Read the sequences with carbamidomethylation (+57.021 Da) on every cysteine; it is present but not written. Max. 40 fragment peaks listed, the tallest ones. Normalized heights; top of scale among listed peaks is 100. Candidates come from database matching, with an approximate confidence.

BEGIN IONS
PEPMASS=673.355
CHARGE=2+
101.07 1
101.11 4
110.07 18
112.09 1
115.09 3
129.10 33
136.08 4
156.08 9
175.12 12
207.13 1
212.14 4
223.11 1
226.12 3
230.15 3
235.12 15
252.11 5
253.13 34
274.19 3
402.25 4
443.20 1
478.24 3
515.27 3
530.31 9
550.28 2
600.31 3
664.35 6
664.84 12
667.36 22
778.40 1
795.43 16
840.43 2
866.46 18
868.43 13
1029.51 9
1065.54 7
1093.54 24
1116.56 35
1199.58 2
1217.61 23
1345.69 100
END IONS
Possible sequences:
  KTSYAQHQQVR: 0.99
Elemental formula: C57H92N20O18 | Calculated mass: 1344.6898 Da | Order not fixed by the main ion series: none
Assignments:
| m/z | ion |
|---|---|
| 1345.69 | prec |
| 1116.56 | y9 |
| 1217.61 | y10 |
| 667.36 | y5 |
| 110.07 | H immonium |
| 866.46 | y7 |
| 795.43 | y6 |
| 175.12 | y1 |
| 664.84 | prec-NH3(2+) |
| 1029.51 | y8 |
| 530.31 | y4 |
| 664.35 | prec-H2O(2+) |
| 212.14 | b2-H2O |
| 136.08 | Y immonium |
| 101.11 | a1 |
| 402.25 | y3 |
| 600.31 | y10-H2O(2+) |
| 515.27 | y8(2+) |
| 230.15 | b2 |
| 274.19 | y2 |
| 550.28 | y9-NH3(2+) |
| 1199.58 | y10-H2O |
| 101.07 | Q immonium |
| 112.09 | R-NH3 immonium |
| 778.40 | y6-NH3 |

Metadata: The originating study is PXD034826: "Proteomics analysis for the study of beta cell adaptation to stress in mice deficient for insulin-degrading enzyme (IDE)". Sampled organism(s): Mus musculus. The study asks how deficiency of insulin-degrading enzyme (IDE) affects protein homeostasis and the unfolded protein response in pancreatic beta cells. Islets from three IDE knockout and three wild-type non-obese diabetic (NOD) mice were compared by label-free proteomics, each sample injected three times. The sample: strain: NOD; material: pancreatic islets. The sample was digested using trypsin. Instrument: timsTOF. Multiply charged fragments may be listed at their singly charged m/z, since the data were charge-deconvoluted.